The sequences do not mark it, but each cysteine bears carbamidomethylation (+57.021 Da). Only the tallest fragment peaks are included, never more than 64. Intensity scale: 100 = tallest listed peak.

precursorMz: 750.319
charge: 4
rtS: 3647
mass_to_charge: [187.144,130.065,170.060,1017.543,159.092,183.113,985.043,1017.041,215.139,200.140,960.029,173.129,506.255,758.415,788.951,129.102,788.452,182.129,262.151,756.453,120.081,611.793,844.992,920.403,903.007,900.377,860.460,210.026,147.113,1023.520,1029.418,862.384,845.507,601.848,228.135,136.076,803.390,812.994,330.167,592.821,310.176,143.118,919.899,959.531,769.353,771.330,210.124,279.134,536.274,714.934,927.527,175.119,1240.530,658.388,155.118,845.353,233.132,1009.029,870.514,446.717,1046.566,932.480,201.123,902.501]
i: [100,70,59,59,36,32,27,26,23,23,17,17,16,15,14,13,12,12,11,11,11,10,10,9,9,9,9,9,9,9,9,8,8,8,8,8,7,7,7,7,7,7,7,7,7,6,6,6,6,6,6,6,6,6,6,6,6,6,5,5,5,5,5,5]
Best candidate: KPEDWDEEMDGEWEPPVIQNPEYK + a potassium ion in place of a proton (+37.956 Da) (site open)
Estimated probability: 40%
Observed mass: 2997.247 Da
Interpreted peaks:
y1	147.113
y2	310.176
y4	536.274
y10++	592.821
y12++	769.353
y14++	862.384
y15++	919.899
b6	771.330
b7	900.377
b8	1029.418
y1-H2O	129.102
imm(Y)	136.076
imm(W)	159.092
y15++ isotope	920.403

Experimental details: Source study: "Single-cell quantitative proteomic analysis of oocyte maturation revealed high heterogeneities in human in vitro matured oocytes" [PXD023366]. Sampled organism(s): Homo sapiens. Sample conditions: material: oocyte (single cell); time: germinal vesicle stage; treatment: none (immature). Enzymatic digestion was performed using trypsin. Instrument: Q Exactive HF (fragmentation by HCD).